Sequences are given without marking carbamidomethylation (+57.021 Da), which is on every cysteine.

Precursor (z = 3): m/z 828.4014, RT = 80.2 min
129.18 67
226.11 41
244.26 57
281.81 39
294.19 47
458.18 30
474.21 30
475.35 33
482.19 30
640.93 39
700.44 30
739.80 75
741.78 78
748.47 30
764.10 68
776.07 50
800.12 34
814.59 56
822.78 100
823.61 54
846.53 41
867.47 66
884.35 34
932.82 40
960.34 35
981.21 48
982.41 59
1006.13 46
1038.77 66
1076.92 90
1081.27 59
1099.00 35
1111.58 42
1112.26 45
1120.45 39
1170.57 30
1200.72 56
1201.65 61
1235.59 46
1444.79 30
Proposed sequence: not identified
Neutral mass: 2482.182 Da

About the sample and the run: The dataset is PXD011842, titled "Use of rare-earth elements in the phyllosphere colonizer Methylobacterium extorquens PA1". The sample analysed here came from Methylorubrum extorquens PA1. Sample conditions: strain: PA1; material: bacterial cells. Digestion of the proteins employed trypsin. Fragment spectra were generated by HCD and measured on Orbitrap Fusion. MS2 resolution: low (0.5 m/z tolerance).